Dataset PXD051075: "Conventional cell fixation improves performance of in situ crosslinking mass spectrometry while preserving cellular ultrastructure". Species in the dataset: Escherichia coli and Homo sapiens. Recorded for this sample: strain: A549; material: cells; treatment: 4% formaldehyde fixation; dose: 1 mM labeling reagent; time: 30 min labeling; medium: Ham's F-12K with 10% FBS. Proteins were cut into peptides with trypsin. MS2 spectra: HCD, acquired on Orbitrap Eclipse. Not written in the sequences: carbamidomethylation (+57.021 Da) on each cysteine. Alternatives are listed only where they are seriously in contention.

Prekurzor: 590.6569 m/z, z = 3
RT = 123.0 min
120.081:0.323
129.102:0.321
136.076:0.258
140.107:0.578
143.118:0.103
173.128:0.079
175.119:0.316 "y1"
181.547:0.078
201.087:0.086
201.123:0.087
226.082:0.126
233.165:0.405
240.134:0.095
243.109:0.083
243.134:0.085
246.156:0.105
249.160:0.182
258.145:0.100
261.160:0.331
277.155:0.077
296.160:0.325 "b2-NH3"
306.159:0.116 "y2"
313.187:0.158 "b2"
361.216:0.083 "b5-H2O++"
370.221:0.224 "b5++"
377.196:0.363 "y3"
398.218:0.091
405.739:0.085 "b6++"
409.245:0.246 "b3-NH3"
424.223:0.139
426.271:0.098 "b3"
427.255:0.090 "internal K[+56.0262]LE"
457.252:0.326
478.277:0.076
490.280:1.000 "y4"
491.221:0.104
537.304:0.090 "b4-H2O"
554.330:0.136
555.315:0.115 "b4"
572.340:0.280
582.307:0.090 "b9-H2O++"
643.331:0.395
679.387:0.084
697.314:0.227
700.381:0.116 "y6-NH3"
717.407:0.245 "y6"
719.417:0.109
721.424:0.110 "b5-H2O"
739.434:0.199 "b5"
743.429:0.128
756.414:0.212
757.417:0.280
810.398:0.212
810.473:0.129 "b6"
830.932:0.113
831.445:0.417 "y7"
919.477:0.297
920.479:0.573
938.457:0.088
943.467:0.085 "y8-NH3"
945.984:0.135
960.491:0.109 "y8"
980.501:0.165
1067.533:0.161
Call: QK[+56.0262]LEK[+56.0262]AENQVLAMR
Confidence in the match: highly likely
Modifications: propionylation on K2 and propionylation on K5
Elemental formula: C76H132N22O24S
Monoisotopic mass: 1768.9506 Da
Error: -1.0 ppm
From protein: B-cell receptor-associated protein 31 (BCAP31, P51572)
Organism: Homo sapiens
Neutral mass: 1768.949 Da